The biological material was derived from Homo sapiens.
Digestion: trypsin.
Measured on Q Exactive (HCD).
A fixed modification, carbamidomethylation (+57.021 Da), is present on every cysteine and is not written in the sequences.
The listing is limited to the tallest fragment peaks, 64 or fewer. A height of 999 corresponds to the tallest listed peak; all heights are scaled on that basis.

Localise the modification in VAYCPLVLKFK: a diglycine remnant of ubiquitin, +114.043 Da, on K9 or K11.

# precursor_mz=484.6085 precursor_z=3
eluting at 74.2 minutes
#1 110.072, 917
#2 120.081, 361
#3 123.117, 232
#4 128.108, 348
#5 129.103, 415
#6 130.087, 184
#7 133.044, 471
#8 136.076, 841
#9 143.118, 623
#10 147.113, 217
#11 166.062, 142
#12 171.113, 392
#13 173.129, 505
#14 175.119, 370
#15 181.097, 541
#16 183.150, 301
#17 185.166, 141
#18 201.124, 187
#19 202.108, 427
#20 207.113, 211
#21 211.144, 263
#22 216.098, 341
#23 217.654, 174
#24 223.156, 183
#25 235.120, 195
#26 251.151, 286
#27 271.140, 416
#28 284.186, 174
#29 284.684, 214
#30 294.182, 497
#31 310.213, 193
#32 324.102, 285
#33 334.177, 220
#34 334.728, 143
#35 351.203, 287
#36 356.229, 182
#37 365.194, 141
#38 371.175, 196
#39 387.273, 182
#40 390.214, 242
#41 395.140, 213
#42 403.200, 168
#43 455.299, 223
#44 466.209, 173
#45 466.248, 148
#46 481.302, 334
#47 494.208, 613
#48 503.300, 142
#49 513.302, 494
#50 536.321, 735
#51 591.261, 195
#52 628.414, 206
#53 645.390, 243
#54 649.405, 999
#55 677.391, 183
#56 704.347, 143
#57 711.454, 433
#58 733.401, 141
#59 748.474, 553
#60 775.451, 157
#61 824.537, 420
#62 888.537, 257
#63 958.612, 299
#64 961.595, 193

K9 fits y1 at 147.113 and y2 at 294.182; the alternative, K11, fails to. The site is K9, and the peptide is written VAYCPLVLK(gg)FK.

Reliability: 99%
Peak assignments: 120.081 -> imm F, 129.103 -> y1-H2O, 130.087 -> y1-NH3, 133.044 -> imm C(cam), 136.076 -> imm Y, 143.118 -> a2, 147.113 -> y1, 171.113 -> b2, 294.182 -> y2, 310.213 -> PLV internal, 334.177 -> b3, 371.175 -> CPL internal, 395.140 -> AYC internal, 455.299 -> VLK(gg) internal, 494.208 -> b4, 503.300 -> LK(gg)F internal, 536.321 -> y3, 591.261 -> b5, 649.405 -> y4, 704.347 -> b6, 748.474 -> y5, 958.612 -> y7
Another precursor seems to contribute: VTNLHLM(ox)LQLVR (3+), giving 175.119 -> y1, 201.124 -> b2, 387.273 -> y3, 628.414 -> y5, 775.451 -> y6, 888.537 -> y7